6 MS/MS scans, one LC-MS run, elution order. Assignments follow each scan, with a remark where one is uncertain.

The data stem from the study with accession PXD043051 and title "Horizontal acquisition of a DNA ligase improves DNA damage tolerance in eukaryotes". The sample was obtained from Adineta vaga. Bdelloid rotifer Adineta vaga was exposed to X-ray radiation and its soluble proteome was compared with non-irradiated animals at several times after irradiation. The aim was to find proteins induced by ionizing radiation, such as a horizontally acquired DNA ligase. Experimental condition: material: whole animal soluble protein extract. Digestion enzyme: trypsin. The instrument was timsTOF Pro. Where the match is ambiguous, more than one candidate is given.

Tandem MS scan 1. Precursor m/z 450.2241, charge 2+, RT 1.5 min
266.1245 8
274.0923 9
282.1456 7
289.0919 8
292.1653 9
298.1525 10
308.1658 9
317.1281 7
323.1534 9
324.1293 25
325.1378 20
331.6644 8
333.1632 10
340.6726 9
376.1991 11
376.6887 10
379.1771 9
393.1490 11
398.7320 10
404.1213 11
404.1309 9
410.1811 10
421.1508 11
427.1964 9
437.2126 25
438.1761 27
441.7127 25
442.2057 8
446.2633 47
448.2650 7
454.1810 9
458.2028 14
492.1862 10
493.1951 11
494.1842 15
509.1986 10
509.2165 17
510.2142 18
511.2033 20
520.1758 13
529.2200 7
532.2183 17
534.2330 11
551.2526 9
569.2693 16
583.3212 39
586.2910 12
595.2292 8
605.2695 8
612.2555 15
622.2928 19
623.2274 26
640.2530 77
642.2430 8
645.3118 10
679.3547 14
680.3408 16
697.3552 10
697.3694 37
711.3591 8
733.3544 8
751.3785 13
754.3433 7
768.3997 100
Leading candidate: MANHGELK - 0.99
Theoretical neutral mass: 898.4331 Da
Precursor error: +0.6 ppm
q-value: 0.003
Peaks accounted for:
266.1245 8 ?
274.0923 9 ?
282.1456 7 ?
289.0919 8 ?
292.1653 9 y5 2+
298.1525 10 ?
308.1658 9 ?
317.1281 7 b3
323.1534 9 ?
324.1293 25 internal HGE
325.1378 20 ?
331.6644 8 ?
333.1632 10 ?
340.6726 9 y6-NH3 2+
376.1991 11 ?
376.6887 10 ?
379.1771 9 ?
393.1490 11 ?
398.7320 10 ?
404.1213 11 ?
404.1309 9 ?
410.1811 10 ?
421.1508 11 ?
427.1964 9 ?
437.2126 25 internal HGEL
438.1761 27 internal NHGE
441.7127 25 prec-NH3 2+
442.2057 8 ?
446.2633 47 y4
448.2650 7 ?
454.1810 9 b4
458.2028 14 ?
492.1862 10 ?
493.1951 11 b5-H2O
494.1842 15 b5-NH3
509.1986 10 ?
509.2165 17 ?
510.2142 18 ?
511.2033 20 b5
520.1758 13 ?
529.2200 7 ?
532.2183 17 ?
534.2330 11 ?
551.2526 9 ?
569.2693 16 ?
583.3212 39 y5
586.2910 12 ?
595.2292 8 ?
605.2695 8 ?
612.2555 15 a6
622.2928 19 ?
623.2274 26 b6-NH3
640.2530 77 b6
642.2430 8 ?
645.3118 10 ?
679.3547 14 y6-H2O
680.3408 16 y6-NH3
697.3552 10 ?
697.3694 37 y6
711.3591 8 ?
733.3544 8 ?
751.3785 13 y7-NH3
754.3433 7 ?
768.3997 100 y7

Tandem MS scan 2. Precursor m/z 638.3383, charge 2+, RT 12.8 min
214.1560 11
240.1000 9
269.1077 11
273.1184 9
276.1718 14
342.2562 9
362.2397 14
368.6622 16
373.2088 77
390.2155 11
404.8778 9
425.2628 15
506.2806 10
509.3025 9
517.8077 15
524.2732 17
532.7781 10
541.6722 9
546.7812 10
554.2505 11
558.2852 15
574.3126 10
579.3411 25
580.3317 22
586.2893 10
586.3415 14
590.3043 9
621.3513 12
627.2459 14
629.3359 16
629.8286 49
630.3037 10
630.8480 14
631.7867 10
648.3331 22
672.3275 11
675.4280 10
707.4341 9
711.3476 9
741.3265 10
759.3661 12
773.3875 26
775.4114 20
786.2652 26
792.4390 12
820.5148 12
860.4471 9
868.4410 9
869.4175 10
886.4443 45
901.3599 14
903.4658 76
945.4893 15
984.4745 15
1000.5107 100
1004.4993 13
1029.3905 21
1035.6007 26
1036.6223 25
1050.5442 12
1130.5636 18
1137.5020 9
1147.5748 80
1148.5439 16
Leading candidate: none found

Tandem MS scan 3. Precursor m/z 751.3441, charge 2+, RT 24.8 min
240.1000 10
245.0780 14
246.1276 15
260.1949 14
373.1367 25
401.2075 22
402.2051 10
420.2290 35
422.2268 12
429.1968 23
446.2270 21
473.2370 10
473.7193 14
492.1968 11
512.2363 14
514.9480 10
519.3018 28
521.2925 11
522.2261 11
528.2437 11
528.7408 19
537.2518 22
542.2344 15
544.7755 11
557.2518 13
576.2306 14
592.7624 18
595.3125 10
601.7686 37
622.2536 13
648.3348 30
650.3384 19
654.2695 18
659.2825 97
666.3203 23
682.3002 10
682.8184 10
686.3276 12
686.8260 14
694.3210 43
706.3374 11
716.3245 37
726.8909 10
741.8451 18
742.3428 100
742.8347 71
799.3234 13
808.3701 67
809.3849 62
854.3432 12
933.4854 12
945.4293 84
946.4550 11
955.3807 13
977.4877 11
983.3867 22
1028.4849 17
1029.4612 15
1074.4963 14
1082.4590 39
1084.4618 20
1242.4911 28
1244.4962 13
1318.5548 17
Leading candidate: no peptide assigned

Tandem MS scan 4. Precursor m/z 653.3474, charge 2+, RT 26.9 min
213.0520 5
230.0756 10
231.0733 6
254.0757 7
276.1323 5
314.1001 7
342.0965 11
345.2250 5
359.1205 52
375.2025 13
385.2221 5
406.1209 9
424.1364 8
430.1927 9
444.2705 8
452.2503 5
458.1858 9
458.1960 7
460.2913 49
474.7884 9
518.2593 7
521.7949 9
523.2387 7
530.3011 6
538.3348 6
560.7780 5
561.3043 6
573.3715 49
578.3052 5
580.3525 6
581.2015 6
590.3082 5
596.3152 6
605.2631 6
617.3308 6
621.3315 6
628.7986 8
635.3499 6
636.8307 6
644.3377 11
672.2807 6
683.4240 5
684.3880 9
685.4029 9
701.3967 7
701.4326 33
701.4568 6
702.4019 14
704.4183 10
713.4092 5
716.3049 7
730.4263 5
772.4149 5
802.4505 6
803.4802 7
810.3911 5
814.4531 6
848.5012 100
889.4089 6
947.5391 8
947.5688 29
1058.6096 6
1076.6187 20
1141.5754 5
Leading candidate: NDEVFQIGK(+57.02)AK - 0.65; alternatively NDEVFQIGKAK(+57.02) - 0.05; alternatively anything else - 0.30
The fragments leave the site open.
Peaks accounted for, taking the likeliest candidate:
213.0520 5 b2-NH3
230.0756 10 b2
231.0733 6 ?
254.0757 7 ?
276.1323 5 internal FQ
314.1001 7 ?
342.0965 11 b3-NH3
345.2250 5 ?
359.1205 52 b3
375.2025 13 internal VFQ
385.2221 5 ?
406.1209 9 ?
424.1364 8 ?
430.1927 9 a4
444.2705 8 ?
452.2503 5 ?
458.1858 9 b4
458.1960 7 ?
460.2913 49 y4
474.7884 9 ?
518.2593 7 ?
521.7949 9 ?
523.2387 7 ?
530.3011 6 y9-NH3 2+
538.3348 6 ?
560.7780 5 ?
561.3043 6 ?
573.3715 49 y5
578.3052 5 ?
580.3525 6 ?
581.2015 6 ?
590.3082 5 ?
596.3152 6 y10 2+
605.2631 6 b5
617.3308 6 ?
621.3315 6 ?
628.7986 8 ?
635.3499 6 ?
636.8307 6 ?
644.3377 11 prec-H2O 2+
672.2807 6 ?
683.4240 5 ?
684.3880 9 ?
685.4029 9 ?
701.3967 7 ?
701.4326 33 y6
701.4568 6 ?
702.4019 14 ?
704.4183 10 ?
713.4092 5 ?
716.3049 7 ?
730.4263 5 ?
772.4149 5 ?
802.4505 6 ?
803.4802 7 ?
810.3911 5 ?
814.4531 6 ?
848.5012 100 y7
889.4089 6 ?
947.5391 8 ?
947.5688 29 y8
1058.6096 6 y9-H2O
1076.6187 20 y9
1141.5754 5 b10-H2O

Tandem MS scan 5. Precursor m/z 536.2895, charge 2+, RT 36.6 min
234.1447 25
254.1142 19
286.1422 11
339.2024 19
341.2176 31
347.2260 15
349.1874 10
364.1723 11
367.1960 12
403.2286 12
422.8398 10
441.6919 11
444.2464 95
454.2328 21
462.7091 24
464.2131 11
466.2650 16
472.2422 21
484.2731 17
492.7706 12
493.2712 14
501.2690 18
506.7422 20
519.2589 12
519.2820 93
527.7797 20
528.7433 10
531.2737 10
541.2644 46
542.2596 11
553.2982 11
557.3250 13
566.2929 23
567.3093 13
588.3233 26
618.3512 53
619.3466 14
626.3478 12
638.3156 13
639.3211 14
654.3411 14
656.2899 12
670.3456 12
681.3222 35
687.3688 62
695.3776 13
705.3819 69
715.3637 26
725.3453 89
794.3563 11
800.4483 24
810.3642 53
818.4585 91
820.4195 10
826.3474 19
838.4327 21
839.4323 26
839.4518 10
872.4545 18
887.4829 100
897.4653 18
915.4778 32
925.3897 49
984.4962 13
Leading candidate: SPS(-18.01)LSVGDISK - 0.85; alternatively SPSLS(-18.01)VGDISK - 0.05
The fragments leave the site open.
Theoretical neutral mass: 1070.5608 Da
Precursor error: +3.4 ppm
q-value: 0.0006
Peaks accounted for, taking the likeliest candidate:
234.1447 25 y2
254.1142 19 b3
286.1422 11 internal GDI
339.2024 19 a4
341.2176 31 ?
347.2260 15 y3
349.1874 10 b4-H2O
364.1723 11 ?
367.1960 12 b4
403.2286 12 ?
422.8398 10 ?
441.6919 11 ?
444.2464 95 y9 2+
454.2328 21 b5
462.7091 24 ?
464.2131 11 ?
466.2650 16 internal PS(-18.01)LSV
472.2422 21 ?
484.2731 17 ?
492.7706 12 y10 2+
493.2712 14 y10 2+ iso1
501.2690 18 y5-H2O
506.7422 20 ?
519.2589 12 ?
519.2820 93 y5
527.7797 20 prec-NH3 2+
528.7433 10 ?
531.2737 10 ?
541.2644 46 ?
542.2596 11 ?
553.2982 11 b6
557.3250 13 ?
566.2929 23 ?
567.3093 13 ?
588.3233 26 ?
618.3512 53 y6
619.3466 14 ?
626.3478 12 ?
638.3156 13 ?
639.3211 14 ?
654.3411 14 ?
656.2899 12 ?
670.3456 12 ?
681.3222 35 ?
687.3688 62 y7-H2O
695.3776 13 ?
705.3819 69 y7
715.3637 26 ?
725.3453 89 b8
794.3563 11 ?
800.4483 24 y8-H2O
810.3642 53 ?
818.4585 91 y8
820.4195 10 b9-H2O
826.3474 19 ?
838.4327 21 b9
839.4323 26 ?
839.4518 10 ?
872.4545 18 ?
887.4829 100 y9
897.4653 18 ?
915.4778 32 ?
925.3897 49 ?
984.4962 13 ?

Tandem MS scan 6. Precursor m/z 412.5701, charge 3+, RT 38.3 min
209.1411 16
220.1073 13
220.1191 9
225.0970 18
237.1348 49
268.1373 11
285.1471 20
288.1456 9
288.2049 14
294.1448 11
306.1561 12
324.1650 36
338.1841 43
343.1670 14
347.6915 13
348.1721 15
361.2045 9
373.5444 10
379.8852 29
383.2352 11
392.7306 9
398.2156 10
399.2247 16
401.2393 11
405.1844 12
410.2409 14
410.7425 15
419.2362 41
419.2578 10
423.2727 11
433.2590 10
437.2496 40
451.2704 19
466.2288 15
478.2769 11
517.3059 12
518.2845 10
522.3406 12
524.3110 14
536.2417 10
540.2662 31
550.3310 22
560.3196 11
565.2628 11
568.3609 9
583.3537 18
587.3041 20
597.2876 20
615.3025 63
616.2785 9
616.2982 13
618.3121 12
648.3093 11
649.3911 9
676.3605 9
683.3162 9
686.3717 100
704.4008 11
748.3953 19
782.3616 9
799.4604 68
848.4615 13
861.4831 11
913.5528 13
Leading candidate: VHSLLVS(-18.01)ELEK - 0.75; alternatively VHSLLVSELE(-18.01)K - 0.05; alternatively VHSLLVSE(-18.01)LEK - 0.05
The fragments leave the site open.
Peaks accounted for, taking the likeliest candidate:
209.1411 16 a2
220.1073 13 ?
220.1191 9 ?
225.0970 18 ?
237.1348 49 b2
268.1373 11 ?
285.1471 20 y5-H2O 2+
288.1456 9 ?
288.2049 14 ?
294.1448 11 ?
306.1561 12 b3-H2O
324.1650 36 b3
338.1841 43 internal HSL
343.1670 14 ?
347.6915 13 ?
348.1721 15 ?
361.2045 9 ?
373.5444 10 ?
379.8852 29 ?
383.2352 11 ?
392.7306 9 ?
398.2156 10 ?
399.2247 16 ?
401.2393 11 ?
405.1844 12 ?
410.2409 14 ?
410.7425 15 ?
419.2362 41 b4-H2O
419.2578 10 ?
423.2727 11 ?
433.2590 10 ?
437.2496 40 b4
451.2704 19 ?
466.2288 15 ?
478.2769 11 ?
517.3059 12 ?
518.2845 10 y4
522.3406 12 a5
524.3110 14 ?
536.2417 10 ?
540.2662 31 ?
550.3310 22 b5
560.3196 11 ?
565.2628 11 ?
568.3609 9 ?
583.3537 18 ?
587.3041 20 y5
597.2876 20 ?
615.3025 63 ?
616.2785 9 ?
616.2982 13 ?
618.3121 12 ?
648.3093 11 ?
649.3911 9 b6
676.3605 9 ?
683.3162 9 ?
686.3717 100 y6
704.4008 11 ?
748.3953 19 ?
782.3616 9 ?
799.4604 68 y7
848.4615 13 ?
861.4831 11 ?
913.5528 13 ?